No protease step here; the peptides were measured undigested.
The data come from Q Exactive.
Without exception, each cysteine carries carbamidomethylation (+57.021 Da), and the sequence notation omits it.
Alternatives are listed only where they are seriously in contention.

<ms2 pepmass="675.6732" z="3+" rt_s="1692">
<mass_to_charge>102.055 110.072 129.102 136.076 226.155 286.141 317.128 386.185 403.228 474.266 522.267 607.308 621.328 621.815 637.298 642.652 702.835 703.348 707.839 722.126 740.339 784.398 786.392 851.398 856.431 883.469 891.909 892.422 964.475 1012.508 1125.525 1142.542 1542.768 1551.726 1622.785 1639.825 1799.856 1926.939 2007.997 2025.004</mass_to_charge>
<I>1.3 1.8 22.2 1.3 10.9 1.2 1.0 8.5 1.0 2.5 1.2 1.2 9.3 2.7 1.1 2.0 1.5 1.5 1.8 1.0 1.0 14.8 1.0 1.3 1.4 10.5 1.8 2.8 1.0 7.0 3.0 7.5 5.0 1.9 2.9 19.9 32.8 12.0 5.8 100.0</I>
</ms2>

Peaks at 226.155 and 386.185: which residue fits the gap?
The peaks are 160.030 apart, matching cysteine (C) with carbamidomethylation with residue mass 160.031.

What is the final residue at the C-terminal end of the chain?
Valine, symbol V.

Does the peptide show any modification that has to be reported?
No.

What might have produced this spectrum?
PKCPKCNKEVYFAERV
How sure: high, 99%

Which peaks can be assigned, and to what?
m/z 102.055: imm. E
m/z 136.076: imm. Y
m/z 226.155: b2
m/z 386.185: b3
m/z 403.228: y3
m/z 474.266: y4
m/z 621.328: y5
m/z 702.835: b11++
m/z 707.839: y11++
m/z 784.398: y6
m/z 883.469: y7
m/z 891.909: y14-NH3++
m/z 964.475: y15++
m/z 1012.508: y8
m/z 1125.525: b9-NH3
m/z 1142.542: b9
m/z 1542.768: y12
m/z 1551.726: b12
m/z 1622.785: b13
m/z 1639.825: y13
m/z 1799.856: y14
m/z 2025.004: parent

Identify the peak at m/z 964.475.
What appears at m/z 964.475 is y15++, namely the last 15 residues (KCPKCNKEVYFAERV), charge 2+.

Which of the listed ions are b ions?
b2, b3, b9, b11, b12 and b13.

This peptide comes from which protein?
Cysteine-rich protein 1 (CRIP1, P50238), residues 2 to 17.